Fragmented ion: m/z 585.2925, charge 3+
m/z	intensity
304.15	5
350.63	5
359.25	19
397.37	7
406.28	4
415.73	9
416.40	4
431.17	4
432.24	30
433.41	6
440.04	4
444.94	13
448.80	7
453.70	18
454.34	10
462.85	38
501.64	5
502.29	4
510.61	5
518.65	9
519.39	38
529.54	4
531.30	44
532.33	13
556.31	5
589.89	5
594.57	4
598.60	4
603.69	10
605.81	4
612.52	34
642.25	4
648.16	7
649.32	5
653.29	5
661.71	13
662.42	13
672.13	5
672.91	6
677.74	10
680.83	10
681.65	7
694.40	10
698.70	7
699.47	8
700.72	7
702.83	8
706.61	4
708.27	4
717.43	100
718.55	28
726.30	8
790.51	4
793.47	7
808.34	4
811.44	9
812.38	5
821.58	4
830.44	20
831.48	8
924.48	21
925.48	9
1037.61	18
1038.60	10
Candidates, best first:
1) NGQHDASTLIWVQER, probability 99%
PTMs: none | Monoisotopic mass: 1752.8543 Da | Mass error: +0.8 ppm | Bond coverage: 7 of 14 | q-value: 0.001 | Source protein: Lipoprotein (MXAN_2710, Q1D8U6) | Location: 375-389 | Residues whose order the peaks leave open: N1-T8
Assignments: 717.43 -> y5, 531.30 -> y4, 462.85 -> b9^2, 519.39 -> b10^2, 612.52 -> b11^2, 432.24 -> y3, 718.55 -> y5 isotope, 924.48 -> b9, 830.44 -> y6, 359.25 -> y5^2, 1037.61 -> b10, 661.71 -> b12^2, 532.33 -> y4 isotope, 1038.60 -> b10 isotope, 811.44 -> b8 or y14-18^2, 415.73 -> y6^2, 925.48 -> b9 isotope, 699.47 -> y5-18, 831.48 -> y6 isotope, 433.41 -> y3 isotope, 304.15 -> y2, 406.28 -> b8^2, 790.51 -> b14^2

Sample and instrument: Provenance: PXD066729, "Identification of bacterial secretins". Sample details: organism: Microcoleus autumnalis (Phormidium autumnale); material: cell envelope. The proteins were cleaved with trypsin. The spectra come from LTQ Orbitrap Elite, and fragmentation was by CID. Fragment tolerance: 0.5 m/z.